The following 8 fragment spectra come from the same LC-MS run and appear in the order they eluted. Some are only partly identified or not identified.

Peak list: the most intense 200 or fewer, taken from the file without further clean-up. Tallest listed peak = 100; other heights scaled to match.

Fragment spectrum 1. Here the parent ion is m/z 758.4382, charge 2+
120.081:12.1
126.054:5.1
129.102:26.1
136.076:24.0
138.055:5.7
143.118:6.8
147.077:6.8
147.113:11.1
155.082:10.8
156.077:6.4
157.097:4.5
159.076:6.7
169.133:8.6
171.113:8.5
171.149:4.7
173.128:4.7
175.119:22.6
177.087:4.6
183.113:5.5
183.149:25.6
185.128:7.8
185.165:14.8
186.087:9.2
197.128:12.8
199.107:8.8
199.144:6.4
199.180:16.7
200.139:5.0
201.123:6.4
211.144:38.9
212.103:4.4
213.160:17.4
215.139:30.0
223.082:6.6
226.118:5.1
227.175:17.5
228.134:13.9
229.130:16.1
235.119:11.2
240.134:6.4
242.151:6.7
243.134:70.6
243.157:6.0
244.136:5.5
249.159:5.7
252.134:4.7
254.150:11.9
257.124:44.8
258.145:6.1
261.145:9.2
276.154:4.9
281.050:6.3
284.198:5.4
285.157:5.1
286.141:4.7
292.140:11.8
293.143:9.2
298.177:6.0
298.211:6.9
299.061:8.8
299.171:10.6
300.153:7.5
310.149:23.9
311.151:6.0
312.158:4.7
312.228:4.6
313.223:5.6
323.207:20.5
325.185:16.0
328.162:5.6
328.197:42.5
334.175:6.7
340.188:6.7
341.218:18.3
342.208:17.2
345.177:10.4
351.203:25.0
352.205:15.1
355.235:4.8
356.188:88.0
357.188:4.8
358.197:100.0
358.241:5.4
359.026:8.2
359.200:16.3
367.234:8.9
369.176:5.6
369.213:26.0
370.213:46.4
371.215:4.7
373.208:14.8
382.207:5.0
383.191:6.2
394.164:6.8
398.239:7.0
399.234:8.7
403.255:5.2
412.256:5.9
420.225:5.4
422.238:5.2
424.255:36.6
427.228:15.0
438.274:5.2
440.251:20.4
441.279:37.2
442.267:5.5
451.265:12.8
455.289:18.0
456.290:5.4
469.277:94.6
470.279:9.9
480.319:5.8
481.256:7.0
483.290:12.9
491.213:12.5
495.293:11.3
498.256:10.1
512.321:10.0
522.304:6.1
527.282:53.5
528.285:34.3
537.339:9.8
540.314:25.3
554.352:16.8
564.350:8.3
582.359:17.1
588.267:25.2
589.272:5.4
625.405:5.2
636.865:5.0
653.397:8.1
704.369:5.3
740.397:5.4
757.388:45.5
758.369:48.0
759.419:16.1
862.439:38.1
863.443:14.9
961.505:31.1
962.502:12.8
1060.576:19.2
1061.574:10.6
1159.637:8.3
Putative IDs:
* IEIVVVGTGNKTER as its M+1 isotope, probability 55%
Annotation:
175.12 → y1
215.14 → a2
243.13 → b2
244.14 → b2 13C
455.29 → b4
456.29 → b4 13C
481.26 → y9++
554.35 → b5
636.87 → y12++
704.37 → y6
862.44 → y8
863.44 → y8 13C
961.51 → y9
962.50 → y9 13C
1060.58 → y10
1061.57 → y10 13C
1159.64 → y11

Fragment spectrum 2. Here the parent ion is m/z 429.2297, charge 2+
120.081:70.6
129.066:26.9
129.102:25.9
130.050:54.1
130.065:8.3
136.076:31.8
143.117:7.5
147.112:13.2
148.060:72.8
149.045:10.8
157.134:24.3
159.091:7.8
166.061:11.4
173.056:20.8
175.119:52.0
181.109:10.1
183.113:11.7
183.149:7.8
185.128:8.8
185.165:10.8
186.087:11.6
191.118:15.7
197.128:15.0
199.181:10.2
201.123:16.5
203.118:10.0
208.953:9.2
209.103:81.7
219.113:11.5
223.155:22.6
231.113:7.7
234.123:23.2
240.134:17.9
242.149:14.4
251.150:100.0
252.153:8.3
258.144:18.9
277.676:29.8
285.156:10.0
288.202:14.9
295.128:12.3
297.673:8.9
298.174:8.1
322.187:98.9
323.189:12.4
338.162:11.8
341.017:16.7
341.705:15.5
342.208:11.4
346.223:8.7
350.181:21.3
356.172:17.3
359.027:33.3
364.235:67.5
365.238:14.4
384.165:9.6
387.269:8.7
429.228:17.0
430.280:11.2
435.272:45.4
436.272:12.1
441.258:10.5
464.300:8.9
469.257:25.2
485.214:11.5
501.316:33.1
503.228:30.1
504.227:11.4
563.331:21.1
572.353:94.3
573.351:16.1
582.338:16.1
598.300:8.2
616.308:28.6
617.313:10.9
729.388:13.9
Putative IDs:
* GAILHAFE, probability 98%
Annotation:
120.08 → imm(F)
129.07 → b2
130.05 → y1-H2O
148.06 → y1
242.15 → b3
295.13 → y2
322.19 → internal-LHA
323.19 → internal-LHA 13C
356.17 → internal-HAF
364.24 → internal-ILH
365.24 → internal-ILH 13C
429.23 → parent++
435.27 → internal-AILH
436.27 → internal-AILH 13C
469.26 → internal-LHAF
485.21 → y4-H2O
503.23 → y4
504.23 → y4 13C
563.33 → b6
598.30 → y5-H2O
616.31 → y5
617.31 → y5 13C
729.39 → y6

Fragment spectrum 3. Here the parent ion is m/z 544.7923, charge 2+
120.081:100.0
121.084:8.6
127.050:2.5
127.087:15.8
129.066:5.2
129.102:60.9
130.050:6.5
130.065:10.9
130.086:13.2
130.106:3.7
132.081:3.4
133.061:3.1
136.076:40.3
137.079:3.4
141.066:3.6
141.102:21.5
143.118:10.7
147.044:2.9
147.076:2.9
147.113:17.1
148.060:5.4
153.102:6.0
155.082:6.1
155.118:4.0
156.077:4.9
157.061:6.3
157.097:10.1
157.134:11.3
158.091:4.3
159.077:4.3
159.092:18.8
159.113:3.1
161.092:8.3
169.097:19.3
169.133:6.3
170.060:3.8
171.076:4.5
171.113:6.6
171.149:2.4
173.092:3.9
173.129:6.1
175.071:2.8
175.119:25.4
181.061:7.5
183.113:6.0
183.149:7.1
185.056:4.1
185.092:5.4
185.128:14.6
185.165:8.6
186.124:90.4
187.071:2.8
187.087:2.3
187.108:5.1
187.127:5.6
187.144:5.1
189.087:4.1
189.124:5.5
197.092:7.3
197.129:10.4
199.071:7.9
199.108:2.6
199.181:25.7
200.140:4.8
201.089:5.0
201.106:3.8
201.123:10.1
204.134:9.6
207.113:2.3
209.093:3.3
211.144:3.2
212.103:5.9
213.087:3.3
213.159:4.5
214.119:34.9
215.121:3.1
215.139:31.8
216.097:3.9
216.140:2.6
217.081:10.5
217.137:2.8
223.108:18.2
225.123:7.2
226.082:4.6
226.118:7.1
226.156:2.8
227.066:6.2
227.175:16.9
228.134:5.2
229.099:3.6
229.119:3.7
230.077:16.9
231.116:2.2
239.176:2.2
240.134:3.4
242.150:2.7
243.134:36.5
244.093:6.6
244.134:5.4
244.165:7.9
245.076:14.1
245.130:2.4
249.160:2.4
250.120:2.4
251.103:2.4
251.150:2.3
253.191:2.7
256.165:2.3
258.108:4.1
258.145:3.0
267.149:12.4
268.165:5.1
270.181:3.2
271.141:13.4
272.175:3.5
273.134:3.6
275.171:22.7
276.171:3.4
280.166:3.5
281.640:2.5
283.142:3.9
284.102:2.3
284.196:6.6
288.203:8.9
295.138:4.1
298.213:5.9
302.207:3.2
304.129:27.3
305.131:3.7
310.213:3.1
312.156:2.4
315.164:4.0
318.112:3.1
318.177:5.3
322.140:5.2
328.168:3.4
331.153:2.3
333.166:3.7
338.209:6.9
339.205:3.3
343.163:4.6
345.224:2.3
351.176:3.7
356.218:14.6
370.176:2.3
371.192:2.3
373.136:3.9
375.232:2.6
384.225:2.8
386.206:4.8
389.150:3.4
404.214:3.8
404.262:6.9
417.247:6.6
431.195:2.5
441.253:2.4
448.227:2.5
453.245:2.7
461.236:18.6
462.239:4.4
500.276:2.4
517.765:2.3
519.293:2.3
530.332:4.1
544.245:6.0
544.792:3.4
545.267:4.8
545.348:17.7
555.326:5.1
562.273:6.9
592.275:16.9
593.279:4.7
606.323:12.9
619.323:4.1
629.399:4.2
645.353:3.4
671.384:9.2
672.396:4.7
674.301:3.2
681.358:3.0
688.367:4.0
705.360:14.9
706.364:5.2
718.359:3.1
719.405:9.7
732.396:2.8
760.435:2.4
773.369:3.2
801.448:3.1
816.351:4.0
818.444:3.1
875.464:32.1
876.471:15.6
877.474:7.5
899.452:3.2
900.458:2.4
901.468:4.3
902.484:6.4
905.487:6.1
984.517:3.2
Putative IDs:
* NVGLLMGEAGK, probability 99%
Annotation:
129.10 → y1-H2O
130.09 → y1-NH3
147.11 → y1
186.12 → a2
187.11 → y2-NH3
197.09 → b2-NH3
204.13 → y2
214.12 → b2
215.12 → b2 13C
258.11 → internal-GEA
258.15 → y3-NH3
270.18 → internal-VGL
271.14 → b3
275.17 → y3
284.20 → internal-GLL
318.11 → internal-MGE
384.23 → b4
386.21 → y4-H2O
389.15 → internal-MGEA
404.21 → y4
431.20 → internal-LMGE
461.24 → y5
462.24 → y5 13C
544.79 → parent++
592.28 → y6
593.28 → y6 13C
705.36 → y7
706.36 → y7 13C
818.44 → y8
875.46 → y9
876.47 → y9 13C
877.47 → y9 13C2

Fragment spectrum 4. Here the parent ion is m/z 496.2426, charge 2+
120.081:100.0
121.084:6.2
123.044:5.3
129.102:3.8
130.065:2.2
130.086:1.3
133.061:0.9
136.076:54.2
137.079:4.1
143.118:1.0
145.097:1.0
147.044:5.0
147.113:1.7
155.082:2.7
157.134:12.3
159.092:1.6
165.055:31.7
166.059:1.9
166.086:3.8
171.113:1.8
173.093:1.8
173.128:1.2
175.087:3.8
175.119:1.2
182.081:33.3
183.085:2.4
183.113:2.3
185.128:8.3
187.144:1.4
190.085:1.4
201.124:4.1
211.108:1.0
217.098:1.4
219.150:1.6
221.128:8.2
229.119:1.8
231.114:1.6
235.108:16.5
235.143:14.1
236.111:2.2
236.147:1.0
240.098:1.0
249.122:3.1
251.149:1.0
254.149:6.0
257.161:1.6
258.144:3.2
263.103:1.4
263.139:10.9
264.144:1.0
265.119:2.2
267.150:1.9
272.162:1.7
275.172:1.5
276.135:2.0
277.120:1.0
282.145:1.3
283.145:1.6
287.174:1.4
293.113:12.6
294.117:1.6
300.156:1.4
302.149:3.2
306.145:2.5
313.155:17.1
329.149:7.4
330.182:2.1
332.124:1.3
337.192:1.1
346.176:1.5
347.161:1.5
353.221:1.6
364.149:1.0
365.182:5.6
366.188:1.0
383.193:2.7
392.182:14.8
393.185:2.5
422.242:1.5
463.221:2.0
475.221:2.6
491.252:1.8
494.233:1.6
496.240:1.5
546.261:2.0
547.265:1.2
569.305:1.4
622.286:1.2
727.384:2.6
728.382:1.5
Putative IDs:
* VYEVATFY, probability 95%
Annotation:
120.08 → imm(F)
121.08 → imm(F) 13C
136.08 → imm(Y)
137.08 → imm(Y) 13C
143.12 → internal-VA-CO
145.10 → internal-AT-CO
155.08 → internal-AT-H2O
171.11 → internal-VA
173.09 → internal-AT
182.08 → y1
183.09 → y1 13C
201.12 → internal-EV-CO
211.11 → internal-EV-H2O
221.13 → internal-TF-CO
229.12 → internal-EV
231.11 → internal-TF-H2O
235.14 → a2
236.15 → a2 13C
249.12 → internal-TF
254.15 → internal-VAT-H2O
263.14 → b2
264.14 → b2 13C
265.12 → internal-YE-CO
272.16 → internal-VAT
282.15 → internal-EVA-H2O
293.11 → internal-YE
294.12 → internal-YE 13C
300.16 → internal-EVA
329.15 → y2
392.18 → b3
393.19 → b3 13C
463.22 → internal-YEVA
491.25 → b4
496.24 → parent++

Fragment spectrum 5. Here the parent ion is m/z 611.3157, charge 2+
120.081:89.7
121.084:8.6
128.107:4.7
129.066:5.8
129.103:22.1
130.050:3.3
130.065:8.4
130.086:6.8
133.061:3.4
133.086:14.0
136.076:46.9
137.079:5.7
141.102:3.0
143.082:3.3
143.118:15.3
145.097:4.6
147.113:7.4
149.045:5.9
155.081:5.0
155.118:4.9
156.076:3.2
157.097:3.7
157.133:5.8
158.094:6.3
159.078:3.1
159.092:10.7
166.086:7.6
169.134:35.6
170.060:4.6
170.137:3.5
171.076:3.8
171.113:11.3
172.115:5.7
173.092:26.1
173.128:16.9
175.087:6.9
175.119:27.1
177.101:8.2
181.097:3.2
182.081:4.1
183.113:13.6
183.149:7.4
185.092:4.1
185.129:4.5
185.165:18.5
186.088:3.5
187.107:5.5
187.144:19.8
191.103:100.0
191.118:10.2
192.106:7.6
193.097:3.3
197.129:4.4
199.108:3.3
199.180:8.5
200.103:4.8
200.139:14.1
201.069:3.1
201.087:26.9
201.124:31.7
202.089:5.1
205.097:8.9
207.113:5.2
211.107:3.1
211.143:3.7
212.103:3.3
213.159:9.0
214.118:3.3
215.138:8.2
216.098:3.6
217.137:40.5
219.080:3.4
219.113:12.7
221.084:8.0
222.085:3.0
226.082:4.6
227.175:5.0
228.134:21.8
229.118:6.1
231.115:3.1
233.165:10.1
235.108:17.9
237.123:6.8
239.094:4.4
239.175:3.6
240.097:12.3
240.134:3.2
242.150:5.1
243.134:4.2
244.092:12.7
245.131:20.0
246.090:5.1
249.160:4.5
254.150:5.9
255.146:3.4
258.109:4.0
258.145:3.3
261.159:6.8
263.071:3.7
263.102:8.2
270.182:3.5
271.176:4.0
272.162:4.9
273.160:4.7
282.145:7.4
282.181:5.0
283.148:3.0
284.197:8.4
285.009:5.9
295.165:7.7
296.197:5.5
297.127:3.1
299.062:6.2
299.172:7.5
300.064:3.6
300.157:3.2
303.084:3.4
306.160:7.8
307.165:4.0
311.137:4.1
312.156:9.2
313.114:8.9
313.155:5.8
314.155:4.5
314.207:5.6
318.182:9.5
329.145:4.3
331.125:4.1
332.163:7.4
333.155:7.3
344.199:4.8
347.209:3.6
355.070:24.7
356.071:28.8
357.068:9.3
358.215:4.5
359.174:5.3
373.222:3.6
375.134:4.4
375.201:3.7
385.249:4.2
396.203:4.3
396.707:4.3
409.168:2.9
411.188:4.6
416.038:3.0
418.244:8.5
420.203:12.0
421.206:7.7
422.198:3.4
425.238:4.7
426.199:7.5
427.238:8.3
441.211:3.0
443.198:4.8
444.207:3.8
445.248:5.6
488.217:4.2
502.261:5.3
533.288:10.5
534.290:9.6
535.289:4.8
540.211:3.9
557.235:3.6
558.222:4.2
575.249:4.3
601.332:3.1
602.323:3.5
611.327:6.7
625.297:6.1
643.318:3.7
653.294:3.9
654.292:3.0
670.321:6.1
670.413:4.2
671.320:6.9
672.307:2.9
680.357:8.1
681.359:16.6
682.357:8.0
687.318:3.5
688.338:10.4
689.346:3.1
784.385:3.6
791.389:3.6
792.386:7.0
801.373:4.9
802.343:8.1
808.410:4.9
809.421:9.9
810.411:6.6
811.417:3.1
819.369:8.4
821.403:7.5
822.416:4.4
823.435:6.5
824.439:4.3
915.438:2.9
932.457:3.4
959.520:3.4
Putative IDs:
* LMNESLMLVTA, probability 99%
Annotation:
173.09 → y2-H2O
191.10 → y2
192.11 → y2 13C
217.14 → a2
245.13 → b2
272.16 → y3-H2O
359.17 → b3
385.25 → y4-H2O
488.22 → b4
557.24 → b5-H2O
558.22 → b5-NH3
575.25 → b5
670.32 → b6-H2O
688.34 → b6
689.35 → b6 13C
801.37 → b7-H2O
802.34 → b7-NH3
819.37 → b7
915.44 → b8-NH3
932.46 → b8

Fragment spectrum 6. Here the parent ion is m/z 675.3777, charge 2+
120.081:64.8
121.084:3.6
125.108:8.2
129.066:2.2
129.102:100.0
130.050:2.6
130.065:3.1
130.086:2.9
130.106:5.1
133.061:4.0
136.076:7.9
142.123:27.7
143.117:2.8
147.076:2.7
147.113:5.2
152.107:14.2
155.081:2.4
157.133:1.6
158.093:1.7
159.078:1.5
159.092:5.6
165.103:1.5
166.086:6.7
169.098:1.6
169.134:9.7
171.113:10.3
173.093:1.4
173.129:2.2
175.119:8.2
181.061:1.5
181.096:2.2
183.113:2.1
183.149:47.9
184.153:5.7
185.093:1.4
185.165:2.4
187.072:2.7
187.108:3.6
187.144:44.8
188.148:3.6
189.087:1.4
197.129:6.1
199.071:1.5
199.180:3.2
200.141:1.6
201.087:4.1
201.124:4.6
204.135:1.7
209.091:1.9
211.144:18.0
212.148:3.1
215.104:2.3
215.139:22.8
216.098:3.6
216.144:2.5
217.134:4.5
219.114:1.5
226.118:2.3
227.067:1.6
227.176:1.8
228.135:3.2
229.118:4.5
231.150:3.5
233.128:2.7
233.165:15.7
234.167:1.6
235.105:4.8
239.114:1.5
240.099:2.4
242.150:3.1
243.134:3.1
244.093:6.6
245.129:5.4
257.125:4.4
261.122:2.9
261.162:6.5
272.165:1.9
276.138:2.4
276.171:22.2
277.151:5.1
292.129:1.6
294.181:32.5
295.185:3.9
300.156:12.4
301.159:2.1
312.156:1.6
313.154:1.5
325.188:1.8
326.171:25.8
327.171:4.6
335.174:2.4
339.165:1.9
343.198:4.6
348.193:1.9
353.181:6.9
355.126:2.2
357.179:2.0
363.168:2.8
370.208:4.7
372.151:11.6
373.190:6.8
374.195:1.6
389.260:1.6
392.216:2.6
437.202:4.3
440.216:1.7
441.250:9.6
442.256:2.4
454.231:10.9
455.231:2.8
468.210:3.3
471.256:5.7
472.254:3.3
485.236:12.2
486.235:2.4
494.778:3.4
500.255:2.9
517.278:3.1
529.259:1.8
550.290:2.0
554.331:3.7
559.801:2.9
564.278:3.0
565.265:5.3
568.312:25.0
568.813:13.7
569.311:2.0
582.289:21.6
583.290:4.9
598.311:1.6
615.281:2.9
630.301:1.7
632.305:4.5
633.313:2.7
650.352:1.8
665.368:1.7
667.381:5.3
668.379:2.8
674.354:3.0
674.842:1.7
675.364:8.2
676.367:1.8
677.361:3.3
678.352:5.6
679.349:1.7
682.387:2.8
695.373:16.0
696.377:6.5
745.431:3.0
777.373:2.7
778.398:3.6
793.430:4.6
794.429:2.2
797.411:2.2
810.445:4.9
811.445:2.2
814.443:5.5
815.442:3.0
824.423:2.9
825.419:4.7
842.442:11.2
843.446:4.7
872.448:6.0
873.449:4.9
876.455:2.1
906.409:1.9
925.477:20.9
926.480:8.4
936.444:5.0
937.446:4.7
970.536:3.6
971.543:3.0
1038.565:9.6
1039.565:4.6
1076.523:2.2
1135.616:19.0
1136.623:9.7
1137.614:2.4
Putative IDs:
* LTPLDQQLFKF, probability 99%
Annotation:
120.08 → imm(F)
121.08 → imm(F) 13C
166.09 → y1
187.14 → a2
188.15 → a2 13C
197.13 → b2-H2O
215.14 → b2
216.14 → b2 13C
276.17 → y2-H2O
277.15 → y2-NH3
294.18 → y2
295.19 → y2 13C
326.17 → internal-PLD
327.17 → internal-PLD 13C
357.18 → internal-LDQ
370.21 → internal-QQL
372.15 → internal-DQQ
441.25 → y3
442.26 → y3 13C
454.23 → internal-PLDQ
455.23 → internal-PLDQ 13C
485.24 → internal-LDQQ
486.24 → internal-LDQQ 13C
517.28 → internal-QQLF
554.33 → y4
559.80 → y9-NH3++
568.31 → y9++
568.81 → y9++ 13C
569.31 → y9++ 13C2
582.29 → internal-PLDQQ
583.29 → internal-PLDQQ 13C
650.35 → b6-H2O
665.37 → y5-NH3
682.39 → y5
695.37 → internal-PLDQQL
696.38 → internal-PLDQQL 13C
793.43 → y6-NH3
794.43 → y6-NH3 13C
810.45 → y6
811.45 → y6 13C
925.48 → y7
926.48 → y7 13C
1038.57 → y8
1039.57 → y8 13C
1135.62 → y9
1136.62 → y9 13C

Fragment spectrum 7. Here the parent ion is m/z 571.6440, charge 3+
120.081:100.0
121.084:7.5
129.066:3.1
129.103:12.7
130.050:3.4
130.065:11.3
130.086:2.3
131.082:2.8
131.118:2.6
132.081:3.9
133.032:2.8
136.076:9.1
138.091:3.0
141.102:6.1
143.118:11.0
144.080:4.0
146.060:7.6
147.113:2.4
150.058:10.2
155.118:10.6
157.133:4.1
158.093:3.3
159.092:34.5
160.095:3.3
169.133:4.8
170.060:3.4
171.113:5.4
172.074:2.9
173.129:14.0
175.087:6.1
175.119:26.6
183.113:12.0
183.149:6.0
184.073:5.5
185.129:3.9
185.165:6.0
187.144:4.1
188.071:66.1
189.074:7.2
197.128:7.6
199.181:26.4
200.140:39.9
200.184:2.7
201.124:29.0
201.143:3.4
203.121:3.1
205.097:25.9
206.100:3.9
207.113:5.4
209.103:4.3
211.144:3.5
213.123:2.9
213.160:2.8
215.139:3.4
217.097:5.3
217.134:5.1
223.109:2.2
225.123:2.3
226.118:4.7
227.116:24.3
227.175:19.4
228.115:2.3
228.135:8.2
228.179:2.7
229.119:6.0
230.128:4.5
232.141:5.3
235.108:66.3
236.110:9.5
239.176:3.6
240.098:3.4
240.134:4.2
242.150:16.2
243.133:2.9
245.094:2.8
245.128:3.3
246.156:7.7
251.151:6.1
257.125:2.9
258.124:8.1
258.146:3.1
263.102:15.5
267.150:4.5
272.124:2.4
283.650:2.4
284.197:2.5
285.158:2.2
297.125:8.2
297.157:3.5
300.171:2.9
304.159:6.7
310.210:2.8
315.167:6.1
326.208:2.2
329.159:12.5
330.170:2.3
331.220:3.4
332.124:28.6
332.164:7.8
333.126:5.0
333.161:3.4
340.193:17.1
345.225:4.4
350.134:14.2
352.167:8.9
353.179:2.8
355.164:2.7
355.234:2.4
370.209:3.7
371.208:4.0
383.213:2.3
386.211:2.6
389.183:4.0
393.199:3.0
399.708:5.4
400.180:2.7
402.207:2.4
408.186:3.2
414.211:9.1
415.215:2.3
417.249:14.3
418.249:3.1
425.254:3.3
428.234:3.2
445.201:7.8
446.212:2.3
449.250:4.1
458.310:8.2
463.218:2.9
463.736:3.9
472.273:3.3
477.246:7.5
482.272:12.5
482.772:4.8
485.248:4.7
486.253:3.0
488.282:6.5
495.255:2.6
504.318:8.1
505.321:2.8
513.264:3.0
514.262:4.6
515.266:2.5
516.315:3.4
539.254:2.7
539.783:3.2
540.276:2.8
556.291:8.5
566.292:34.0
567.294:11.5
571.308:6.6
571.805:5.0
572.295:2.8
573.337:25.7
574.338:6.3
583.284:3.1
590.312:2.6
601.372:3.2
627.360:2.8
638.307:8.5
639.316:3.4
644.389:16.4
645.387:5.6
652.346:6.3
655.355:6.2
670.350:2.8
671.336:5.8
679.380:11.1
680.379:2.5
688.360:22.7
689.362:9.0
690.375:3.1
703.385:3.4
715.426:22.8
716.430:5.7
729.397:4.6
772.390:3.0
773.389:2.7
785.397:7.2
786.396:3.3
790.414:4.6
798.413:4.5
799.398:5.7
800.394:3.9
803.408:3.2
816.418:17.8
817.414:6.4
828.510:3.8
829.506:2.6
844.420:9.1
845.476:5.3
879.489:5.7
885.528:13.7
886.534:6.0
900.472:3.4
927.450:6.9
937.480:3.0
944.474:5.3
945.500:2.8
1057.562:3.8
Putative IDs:
* NLWAAVLQQN(deam)GVLER as its M+1 isotope, probability 75%
Annotation:
158.09 → y1-NH3
159.09 → imm(W)
160.10 → imm(W) 13C
175.12 → y1
200.14 → a2
201.14 → a2 13C
228.14 → b2
242.15 → internal-AAV
272.12 → internal-N(deam)GV
284.20 → internal-AVL
304.16 → y2
329.16 → internal-WAA
355.23 → internal-AAVL
370.21 → internal-LQQ
371.21 → internal-LWA
386.21 → a3
399.71 → y7-H2O++
400.18 → internal-QN(deam)GV
414.21 → b3
415.22 → b3 13C
417.25 → y3
418.25 → y3 13C
463.74 → y8-H2O++
485.25 → b4
486.25 → b4 13C
516.32 → y4
539.25 → b5-NH3
556.29 → b5
571.31 → parent+++
573.34 → y5
574.34 → y5 13C
627.36 → a6
655.36 → b6
670.35 → y6-H2O
671.34 → y6-NH3
688.36 → y6
689.36 → y6 13C
798.41 → y7-H2O
799.40 → y7-NH3
800.39 → y7-NH3 13C
816.42 → y7
817.41 → y7 13C
879.49 → b8-NH3
927.45 → y8-NH3
944.47 → y8
1057.56 → y9

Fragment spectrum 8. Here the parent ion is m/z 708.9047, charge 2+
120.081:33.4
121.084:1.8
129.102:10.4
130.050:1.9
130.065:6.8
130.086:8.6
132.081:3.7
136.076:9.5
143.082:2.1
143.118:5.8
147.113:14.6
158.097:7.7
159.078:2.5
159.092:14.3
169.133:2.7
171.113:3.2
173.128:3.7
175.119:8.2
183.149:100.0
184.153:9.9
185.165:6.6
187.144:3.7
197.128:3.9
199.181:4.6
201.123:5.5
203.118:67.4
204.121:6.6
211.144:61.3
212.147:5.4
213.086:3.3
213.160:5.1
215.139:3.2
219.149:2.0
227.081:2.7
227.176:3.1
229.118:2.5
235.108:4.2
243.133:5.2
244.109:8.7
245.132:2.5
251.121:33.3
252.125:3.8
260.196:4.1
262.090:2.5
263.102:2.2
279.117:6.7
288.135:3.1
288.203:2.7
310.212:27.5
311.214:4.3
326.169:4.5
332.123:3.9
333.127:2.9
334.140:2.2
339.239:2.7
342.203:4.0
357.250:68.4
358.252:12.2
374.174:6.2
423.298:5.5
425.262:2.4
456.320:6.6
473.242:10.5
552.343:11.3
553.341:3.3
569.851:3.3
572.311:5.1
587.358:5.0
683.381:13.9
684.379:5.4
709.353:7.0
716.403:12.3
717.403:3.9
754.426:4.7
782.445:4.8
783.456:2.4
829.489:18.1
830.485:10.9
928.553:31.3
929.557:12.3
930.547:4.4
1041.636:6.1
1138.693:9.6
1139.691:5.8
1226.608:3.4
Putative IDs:
* FMPIVLEMVPLK, probability 99%
Annotation:
120.08 → imm(F)
121.08 → imm(F) 13C
129.10 → y1-H2O
130.09 → y1-NH3
147.11 → y1
251.12 → a2
252.13 → a2 13C
260.20 → y2
279.12 → b2
310.21 → internal-PIV
311.21 → internal-PIV 13C
339.24 → y3-H2O
342.20 → internal-VLE
357.25 → y3
358.25 → y3 13C
374.17 → internal-LEM
423.30 → internal-PIVL
456.32 → y4
473.24 → internal-VLEM
552.34 → internal-PIVLE
553.34 → internal-PIVLE 13C
569.85 → y10++
587.36 → y5
683.38 → internal-PIVLEM
684.38 → internal-PIVLEM 13C
716.40 → y6
717.40 → y6 13C
829.49 → y7
830.49 → y7 13C
928.55 → y8
929.56 → y8 13C
1041.64 → y9
1138.69 → y10
1139.69 → y10 13C

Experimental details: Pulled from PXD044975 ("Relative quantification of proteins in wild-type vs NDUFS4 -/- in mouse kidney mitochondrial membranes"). Species sampled: Mus musculus. Sample details: material: kidney mitochondrial membranes; genotype: wild type; health: healthy; time: age 4-5 weeks. Digestion enzyme: trypsin. The measurements used Q Exactive HF as the mass spectrometer and HCD for fragmentation.